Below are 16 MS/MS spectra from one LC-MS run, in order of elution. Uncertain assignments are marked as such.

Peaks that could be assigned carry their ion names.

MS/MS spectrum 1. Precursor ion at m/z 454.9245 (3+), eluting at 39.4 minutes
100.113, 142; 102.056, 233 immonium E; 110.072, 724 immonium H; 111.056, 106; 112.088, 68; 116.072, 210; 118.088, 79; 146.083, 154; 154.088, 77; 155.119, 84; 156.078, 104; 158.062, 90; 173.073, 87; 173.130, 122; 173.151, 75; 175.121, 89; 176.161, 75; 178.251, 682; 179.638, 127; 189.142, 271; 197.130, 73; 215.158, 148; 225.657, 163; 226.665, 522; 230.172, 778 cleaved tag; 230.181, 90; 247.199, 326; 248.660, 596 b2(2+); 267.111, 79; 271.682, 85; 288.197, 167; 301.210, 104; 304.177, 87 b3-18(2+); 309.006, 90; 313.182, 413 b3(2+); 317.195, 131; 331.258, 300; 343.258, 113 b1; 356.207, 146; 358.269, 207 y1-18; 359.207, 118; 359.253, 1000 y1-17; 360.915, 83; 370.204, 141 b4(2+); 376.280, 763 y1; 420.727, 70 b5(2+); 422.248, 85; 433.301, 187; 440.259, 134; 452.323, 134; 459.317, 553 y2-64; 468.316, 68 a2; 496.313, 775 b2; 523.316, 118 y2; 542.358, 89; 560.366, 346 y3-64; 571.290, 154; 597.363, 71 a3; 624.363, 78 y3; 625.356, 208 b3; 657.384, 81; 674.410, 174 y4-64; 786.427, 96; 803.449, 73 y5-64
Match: (+229.16)-IH(+15.99)ENTM(+15.99)K(+229.16) (more likely than not, 70%)

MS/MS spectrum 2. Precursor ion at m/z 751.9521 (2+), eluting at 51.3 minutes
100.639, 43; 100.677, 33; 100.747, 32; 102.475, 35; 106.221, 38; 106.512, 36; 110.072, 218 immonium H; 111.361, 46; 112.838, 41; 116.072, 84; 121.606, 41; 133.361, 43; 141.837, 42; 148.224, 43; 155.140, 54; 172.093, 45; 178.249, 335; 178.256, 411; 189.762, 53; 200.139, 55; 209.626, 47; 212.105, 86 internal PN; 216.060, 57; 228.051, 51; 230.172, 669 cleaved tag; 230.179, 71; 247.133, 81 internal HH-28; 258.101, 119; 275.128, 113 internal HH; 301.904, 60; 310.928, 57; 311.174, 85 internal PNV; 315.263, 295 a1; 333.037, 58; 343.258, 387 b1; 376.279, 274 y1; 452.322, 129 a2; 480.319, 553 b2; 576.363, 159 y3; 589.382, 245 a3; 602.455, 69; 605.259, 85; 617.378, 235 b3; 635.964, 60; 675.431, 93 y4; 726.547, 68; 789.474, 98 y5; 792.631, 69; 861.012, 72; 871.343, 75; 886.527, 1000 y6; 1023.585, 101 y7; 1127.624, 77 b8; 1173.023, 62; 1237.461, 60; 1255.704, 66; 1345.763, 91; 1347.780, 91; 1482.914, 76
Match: (+229.16)-IHHPNVAEK(+229.16) (almost certain, 99%)
Modified residues: a TMT 6/10/11-plex tag on the N-terminus and a TMT 6/10/11-plex tag on K9; Matched intensity: 62%; Residues whose order the peaks leave open: A7-E8

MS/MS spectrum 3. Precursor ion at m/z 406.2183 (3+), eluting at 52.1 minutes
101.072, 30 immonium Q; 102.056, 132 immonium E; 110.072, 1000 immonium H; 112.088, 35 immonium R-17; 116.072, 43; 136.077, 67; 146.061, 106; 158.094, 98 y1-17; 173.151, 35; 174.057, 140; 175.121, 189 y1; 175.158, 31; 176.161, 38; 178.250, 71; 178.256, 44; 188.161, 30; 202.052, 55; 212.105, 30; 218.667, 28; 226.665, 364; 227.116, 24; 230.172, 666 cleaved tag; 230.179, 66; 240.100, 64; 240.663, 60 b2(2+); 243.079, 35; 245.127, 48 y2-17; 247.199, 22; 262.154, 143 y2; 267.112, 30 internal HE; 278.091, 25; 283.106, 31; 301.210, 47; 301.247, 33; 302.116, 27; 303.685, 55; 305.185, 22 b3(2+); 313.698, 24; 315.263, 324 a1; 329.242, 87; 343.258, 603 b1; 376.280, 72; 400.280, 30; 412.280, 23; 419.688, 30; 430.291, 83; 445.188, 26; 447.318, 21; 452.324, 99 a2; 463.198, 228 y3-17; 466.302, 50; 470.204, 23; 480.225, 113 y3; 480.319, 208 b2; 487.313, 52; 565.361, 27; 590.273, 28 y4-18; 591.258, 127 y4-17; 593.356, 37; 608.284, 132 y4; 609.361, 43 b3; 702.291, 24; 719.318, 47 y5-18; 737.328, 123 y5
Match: (+229.16)-LHEQW(+31.99)SR (highly likely, 90%)
Modified residues: a TMT 6/10/11-plex tag on the N-terminus and dioxidation on W5; Matched intensity: 68%; Taxon: Desulfitobacterium hafniense; Residues whose order the peaks leave open: none

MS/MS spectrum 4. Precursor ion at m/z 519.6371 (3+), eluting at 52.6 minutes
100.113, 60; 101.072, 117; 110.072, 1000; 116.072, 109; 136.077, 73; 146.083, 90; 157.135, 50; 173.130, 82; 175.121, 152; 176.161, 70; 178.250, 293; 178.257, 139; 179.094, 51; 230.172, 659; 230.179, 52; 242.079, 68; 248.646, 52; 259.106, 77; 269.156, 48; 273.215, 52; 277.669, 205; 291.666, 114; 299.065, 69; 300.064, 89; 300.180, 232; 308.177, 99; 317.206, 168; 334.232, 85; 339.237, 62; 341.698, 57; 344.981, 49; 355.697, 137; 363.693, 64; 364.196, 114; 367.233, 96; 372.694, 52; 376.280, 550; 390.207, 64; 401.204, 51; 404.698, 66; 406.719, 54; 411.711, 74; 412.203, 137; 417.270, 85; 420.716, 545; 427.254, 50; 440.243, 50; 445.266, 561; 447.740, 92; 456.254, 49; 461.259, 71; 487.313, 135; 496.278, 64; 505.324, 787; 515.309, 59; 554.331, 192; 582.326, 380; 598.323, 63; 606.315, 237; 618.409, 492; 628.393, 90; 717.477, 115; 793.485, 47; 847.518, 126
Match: unassigned

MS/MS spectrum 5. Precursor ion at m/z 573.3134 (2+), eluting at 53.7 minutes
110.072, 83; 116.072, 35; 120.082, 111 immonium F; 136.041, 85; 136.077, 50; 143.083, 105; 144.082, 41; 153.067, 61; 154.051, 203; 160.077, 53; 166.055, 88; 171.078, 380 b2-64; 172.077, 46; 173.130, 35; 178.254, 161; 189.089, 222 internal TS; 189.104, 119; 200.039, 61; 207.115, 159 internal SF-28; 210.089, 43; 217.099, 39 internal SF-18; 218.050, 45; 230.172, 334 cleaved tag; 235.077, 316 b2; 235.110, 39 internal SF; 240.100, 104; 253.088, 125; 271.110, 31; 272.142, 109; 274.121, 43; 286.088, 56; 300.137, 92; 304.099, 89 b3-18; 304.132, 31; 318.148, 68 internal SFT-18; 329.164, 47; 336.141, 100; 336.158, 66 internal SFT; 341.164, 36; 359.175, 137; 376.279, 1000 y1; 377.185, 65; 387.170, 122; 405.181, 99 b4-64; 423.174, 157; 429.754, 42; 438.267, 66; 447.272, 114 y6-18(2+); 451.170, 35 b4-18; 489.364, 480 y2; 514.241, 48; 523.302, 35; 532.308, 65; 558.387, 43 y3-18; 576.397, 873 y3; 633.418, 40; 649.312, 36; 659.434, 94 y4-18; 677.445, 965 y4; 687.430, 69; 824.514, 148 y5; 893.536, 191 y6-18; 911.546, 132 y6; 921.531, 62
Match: SM(+15.99)SFTSIK(+229.16) (almost certain, 99%)
Modified residues: oxidation on M2 and a TMT 6/10/11-plex tag on K8; Matched intensity: 66%; Taxon: Desulfitobacterium hafniense; Residues whose order the peaks leave open: S1-M2

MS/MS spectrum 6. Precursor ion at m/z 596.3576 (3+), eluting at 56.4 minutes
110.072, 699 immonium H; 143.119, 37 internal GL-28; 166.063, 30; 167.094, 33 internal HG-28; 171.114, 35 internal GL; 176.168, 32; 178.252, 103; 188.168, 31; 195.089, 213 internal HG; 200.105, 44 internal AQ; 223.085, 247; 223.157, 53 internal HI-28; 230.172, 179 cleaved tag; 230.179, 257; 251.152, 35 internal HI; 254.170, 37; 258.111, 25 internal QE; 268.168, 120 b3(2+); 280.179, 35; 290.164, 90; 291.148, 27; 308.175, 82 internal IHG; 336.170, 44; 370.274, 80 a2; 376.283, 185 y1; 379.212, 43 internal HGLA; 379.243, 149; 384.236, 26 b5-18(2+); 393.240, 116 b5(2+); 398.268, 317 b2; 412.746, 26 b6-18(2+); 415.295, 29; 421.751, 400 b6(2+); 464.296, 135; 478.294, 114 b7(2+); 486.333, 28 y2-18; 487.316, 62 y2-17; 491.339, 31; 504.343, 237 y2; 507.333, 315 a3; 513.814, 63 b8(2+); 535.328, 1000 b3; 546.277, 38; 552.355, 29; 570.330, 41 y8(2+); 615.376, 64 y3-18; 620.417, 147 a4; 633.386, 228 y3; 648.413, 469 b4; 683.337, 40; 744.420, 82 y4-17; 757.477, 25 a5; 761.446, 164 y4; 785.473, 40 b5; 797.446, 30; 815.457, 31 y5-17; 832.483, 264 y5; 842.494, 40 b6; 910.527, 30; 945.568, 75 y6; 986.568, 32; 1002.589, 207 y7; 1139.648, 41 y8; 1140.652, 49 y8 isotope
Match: (+229.16)-PAHIHGLAQEQK(+229.16) (almost certain, 99%)
Modified residues: a TMT 6/10/11-plex tag on the N-terminus and a TMT 6/10/11-plex tag on K12; Matched intensity: 82%; Taxon: Desulfitobacterium hafniense; Residues whose order the peaks leave open: P1-A2

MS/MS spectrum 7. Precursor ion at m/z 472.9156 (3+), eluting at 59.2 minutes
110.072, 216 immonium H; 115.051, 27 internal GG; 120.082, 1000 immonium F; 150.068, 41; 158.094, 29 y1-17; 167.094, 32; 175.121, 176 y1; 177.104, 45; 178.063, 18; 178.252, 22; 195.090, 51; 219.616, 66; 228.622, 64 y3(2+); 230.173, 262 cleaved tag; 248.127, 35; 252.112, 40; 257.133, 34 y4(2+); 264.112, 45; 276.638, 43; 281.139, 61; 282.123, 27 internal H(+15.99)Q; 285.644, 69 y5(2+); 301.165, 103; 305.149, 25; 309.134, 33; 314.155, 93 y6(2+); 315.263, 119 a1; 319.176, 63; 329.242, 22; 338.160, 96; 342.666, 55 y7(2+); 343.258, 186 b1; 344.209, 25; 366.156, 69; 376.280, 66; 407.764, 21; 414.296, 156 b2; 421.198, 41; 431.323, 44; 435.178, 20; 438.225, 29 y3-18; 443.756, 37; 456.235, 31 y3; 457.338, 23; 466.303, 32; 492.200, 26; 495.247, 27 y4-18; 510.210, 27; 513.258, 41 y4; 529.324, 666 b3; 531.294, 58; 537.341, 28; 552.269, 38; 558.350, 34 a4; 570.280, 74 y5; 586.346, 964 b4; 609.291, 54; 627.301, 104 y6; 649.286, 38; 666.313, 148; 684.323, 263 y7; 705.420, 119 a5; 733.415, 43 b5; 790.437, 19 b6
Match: (+229.16)-IADGFGGGGH(+15.99)QR (less likely, 35%)

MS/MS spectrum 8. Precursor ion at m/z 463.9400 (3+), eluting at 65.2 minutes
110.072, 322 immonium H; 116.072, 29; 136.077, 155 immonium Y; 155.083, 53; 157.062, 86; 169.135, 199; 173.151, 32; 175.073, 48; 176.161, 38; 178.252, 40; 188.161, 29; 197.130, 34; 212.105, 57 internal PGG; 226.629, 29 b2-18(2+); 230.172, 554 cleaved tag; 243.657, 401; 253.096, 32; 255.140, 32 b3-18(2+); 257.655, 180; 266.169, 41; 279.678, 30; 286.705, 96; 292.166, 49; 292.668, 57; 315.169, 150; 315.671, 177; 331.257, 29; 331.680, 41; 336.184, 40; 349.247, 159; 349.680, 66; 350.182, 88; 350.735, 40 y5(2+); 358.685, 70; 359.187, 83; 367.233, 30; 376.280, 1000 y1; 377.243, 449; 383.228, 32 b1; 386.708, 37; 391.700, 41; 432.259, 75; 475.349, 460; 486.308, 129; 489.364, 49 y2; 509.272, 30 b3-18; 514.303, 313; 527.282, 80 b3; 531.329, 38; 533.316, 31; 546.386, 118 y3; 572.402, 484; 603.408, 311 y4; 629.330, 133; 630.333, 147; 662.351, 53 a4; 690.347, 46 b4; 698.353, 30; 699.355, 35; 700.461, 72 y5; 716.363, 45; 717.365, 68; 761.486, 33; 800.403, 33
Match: (+229.16)-H(+15.99)SGYPGGLK(+229.16) (more likely than not, 70%)

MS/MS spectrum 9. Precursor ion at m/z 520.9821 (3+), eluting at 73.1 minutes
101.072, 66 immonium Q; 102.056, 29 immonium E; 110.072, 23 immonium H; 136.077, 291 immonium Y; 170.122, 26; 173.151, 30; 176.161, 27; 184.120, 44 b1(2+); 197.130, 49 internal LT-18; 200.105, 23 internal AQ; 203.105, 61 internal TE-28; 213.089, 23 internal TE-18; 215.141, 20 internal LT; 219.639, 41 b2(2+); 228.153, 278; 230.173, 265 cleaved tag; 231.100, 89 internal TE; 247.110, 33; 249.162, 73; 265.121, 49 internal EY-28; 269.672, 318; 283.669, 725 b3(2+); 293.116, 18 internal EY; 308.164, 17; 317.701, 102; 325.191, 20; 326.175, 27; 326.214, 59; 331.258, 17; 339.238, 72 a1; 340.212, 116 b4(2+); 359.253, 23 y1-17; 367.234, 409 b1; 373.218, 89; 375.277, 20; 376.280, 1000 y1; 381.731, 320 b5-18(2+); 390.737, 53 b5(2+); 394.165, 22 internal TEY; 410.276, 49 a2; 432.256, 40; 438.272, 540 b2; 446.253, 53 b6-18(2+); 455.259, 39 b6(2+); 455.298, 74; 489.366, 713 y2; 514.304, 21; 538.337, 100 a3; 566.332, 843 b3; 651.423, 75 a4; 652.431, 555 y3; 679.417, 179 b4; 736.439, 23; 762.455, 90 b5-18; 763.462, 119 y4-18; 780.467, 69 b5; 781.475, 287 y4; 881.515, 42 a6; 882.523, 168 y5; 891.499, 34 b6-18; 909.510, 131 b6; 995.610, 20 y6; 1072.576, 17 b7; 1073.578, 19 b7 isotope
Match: (+229.16)-HAQLTEYIK(+229.16) (almost certain, 99%)
Modified residues: a TMT 6/10/11-plex tag on the N-terminus and a TMT 6/10/11-plex tag on K9; Matched intensity: 86%; Taxon: Desulfitobacterium hafniense; Residues whose order the peaks leave open: none

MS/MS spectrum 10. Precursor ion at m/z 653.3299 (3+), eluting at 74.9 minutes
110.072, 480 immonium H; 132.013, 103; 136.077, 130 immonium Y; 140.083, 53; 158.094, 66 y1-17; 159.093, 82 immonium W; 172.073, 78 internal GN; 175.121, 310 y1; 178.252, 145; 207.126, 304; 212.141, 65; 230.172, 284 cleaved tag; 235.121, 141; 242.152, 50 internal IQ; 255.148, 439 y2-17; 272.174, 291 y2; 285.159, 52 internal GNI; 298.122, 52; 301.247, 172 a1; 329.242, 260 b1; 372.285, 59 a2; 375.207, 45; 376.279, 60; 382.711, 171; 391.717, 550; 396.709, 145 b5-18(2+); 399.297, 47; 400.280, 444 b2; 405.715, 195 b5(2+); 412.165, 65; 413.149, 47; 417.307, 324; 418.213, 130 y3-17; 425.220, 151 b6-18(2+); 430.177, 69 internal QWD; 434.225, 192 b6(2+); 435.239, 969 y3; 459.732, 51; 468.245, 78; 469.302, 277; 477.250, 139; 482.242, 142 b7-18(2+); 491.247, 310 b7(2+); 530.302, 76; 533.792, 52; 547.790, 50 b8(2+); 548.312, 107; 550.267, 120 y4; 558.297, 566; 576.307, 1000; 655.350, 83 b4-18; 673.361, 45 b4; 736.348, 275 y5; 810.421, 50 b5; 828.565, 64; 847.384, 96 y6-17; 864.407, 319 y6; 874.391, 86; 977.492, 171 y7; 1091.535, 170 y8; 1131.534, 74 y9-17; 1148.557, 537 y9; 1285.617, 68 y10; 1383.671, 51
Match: (+229.16)-VAC(+57.02)P(+15.99)HGNIQWDYPR (more likely than not, 70%)

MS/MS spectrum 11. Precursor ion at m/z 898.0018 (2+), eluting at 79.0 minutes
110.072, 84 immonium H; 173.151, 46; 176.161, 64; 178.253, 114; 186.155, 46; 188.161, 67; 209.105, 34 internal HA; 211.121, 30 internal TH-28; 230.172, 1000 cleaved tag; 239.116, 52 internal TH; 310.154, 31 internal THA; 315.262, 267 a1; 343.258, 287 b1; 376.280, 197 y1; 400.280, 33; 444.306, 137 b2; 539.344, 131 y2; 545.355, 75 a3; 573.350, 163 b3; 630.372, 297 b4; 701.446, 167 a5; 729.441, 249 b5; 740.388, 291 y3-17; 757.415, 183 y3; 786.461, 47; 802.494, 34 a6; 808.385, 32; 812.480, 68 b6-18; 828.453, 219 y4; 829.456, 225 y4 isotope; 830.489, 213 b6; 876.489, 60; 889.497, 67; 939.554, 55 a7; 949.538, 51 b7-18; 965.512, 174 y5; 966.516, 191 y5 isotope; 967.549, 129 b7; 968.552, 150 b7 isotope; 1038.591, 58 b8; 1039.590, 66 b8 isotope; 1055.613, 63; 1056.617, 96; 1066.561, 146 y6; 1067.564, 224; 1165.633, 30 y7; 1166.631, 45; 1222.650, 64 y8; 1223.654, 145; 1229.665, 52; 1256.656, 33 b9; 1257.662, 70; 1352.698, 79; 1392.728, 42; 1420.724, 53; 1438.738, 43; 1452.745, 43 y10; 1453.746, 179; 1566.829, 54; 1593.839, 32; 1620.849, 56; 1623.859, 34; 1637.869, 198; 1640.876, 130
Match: (+229.16)-ITEGVTHAW(+31.99)YK(+229.16) (highly likely, 90%)
Modified residues: a TMT 6/10/11-plex tag on the N-terminus, dioxidation on W9 and a TMT 6/10/11-plex tag on K11; Matched intensity: 72%; Taxon: Desulfitobacterium hafniense; Residues whose order the peaks leave open: none

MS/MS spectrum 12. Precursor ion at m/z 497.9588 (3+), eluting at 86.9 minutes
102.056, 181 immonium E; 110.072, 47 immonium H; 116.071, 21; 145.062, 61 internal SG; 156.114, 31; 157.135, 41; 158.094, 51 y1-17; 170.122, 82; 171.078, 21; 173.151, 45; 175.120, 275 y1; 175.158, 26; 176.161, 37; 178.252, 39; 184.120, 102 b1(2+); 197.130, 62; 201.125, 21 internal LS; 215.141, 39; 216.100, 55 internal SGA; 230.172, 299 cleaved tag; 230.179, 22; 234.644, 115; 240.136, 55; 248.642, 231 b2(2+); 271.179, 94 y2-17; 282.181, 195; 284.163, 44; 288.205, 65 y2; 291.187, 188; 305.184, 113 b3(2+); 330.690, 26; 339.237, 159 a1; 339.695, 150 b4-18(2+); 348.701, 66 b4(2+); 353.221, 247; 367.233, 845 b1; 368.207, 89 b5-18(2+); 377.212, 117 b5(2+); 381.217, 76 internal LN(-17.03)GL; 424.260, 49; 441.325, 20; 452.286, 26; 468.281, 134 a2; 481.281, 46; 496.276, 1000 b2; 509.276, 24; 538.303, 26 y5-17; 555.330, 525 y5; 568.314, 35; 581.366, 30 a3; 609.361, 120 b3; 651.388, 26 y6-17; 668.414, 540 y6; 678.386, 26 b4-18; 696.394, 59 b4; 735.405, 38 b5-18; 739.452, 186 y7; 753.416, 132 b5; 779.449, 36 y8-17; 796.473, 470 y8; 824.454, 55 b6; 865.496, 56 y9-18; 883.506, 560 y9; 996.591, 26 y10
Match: (+229.16)-HELSGALN(-17.03)GLLR (about even, 50%)

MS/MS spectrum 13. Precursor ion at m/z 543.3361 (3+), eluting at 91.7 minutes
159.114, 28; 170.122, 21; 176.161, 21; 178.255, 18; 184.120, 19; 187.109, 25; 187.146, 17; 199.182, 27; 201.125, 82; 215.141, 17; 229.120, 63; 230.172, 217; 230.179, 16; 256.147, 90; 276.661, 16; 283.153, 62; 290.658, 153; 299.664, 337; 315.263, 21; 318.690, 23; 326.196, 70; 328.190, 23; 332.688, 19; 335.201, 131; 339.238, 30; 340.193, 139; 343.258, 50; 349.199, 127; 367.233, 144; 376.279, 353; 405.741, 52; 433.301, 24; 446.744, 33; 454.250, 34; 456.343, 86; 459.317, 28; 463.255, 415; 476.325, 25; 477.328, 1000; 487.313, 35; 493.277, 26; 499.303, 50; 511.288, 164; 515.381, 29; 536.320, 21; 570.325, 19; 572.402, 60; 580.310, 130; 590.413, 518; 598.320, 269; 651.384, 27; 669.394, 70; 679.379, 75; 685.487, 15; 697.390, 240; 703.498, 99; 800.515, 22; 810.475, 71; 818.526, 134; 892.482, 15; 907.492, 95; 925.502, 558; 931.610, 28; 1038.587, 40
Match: unidentified

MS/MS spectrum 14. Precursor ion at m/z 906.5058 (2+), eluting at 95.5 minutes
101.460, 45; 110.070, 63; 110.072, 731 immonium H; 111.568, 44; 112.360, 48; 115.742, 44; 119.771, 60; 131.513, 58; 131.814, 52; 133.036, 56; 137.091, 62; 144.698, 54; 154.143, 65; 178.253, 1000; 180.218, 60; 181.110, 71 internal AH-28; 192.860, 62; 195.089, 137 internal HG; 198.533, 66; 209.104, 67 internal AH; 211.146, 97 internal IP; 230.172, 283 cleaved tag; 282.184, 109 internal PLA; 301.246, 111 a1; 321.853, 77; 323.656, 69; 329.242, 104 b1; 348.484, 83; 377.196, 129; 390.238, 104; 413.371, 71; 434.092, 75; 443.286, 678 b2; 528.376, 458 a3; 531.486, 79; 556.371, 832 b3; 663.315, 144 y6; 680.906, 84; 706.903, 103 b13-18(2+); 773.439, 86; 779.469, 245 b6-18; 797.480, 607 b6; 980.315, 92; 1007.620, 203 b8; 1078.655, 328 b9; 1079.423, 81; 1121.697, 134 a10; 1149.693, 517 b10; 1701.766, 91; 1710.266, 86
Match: (+229.16)-VNIPGSPLAAHGSLSY (highly likely, 90%)
Modified residues: a TMT 6/10/11-plex tag on the N-terminus; Matched intensity: 66%; Taxon: Desulfitobacterium hafniense; Residues whose order the peaks leave open: P4-S6, P7-L8, H11-Y16

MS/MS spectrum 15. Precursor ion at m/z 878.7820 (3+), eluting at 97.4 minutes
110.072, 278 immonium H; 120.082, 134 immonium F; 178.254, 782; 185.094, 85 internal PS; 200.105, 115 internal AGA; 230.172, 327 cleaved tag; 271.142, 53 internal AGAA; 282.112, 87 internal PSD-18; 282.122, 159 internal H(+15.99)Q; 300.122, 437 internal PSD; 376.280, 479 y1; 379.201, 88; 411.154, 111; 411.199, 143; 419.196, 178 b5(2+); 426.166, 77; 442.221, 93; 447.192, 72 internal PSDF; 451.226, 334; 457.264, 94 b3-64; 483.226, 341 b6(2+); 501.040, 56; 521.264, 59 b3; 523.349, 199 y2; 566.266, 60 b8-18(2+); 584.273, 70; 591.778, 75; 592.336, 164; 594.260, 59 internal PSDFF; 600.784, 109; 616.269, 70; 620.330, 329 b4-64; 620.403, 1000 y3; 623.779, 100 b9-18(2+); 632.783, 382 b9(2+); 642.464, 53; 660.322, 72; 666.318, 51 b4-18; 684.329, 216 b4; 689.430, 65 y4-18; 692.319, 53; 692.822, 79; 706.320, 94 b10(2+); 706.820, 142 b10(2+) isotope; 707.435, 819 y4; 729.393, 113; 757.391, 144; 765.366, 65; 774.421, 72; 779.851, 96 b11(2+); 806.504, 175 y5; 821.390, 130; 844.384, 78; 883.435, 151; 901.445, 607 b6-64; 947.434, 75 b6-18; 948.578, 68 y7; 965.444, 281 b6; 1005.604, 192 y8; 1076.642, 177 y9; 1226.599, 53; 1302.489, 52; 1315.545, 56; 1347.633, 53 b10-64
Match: (+229.16)-GM(+15.99)SYH(+15.99)QPSDFFAGAAVSPFK(+229.16) (less likely, 30%)

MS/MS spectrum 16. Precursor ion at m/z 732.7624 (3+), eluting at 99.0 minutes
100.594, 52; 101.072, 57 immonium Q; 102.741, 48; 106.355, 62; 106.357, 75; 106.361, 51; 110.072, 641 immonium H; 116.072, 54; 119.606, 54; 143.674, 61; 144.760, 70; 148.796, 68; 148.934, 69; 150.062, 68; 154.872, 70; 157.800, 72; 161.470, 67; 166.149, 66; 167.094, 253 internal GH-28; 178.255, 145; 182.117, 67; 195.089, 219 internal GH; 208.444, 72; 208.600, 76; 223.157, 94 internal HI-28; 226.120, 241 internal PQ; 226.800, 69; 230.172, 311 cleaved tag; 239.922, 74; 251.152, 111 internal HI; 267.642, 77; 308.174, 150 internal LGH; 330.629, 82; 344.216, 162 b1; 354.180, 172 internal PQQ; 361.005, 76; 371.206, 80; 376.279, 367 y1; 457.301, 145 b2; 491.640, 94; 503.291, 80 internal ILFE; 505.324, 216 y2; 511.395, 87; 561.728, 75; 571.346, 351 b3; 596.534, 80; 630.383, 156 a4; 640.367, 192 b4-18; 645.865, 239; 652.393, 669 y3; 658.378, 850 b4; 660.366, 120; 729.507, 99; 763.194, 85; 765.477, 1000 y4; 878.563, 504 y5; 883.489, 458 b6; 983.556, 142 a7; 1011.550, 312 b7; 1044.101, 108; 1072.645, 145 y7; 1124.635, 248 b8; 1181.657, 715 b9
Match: (+229.16)-NINSPQQLGHILFEK(+229.16) (almost certain, 99%)
Modified residues: a TMT 6/10/11-plex tag on the N-terminus and a TMT 6/10/11-plex tag on K15; Matched intensity: 76%; Taxon: Desulfitobacterium hafniense; Residues whose order the peaks leave open: P5-Q6

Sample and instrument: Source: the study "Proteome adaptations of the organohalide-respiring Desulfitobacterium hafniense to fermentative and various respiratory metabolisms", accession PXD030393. Organism: Desulfitobacterium hafniense DCB-2. Conditions of this sample: strain: DCB-2; material: cells; extract: OFF-Gel peptide fraction; fraction: 09. The sample was digested using trypsin. Instrument: Orbitrap Fusion Lumos, HCD.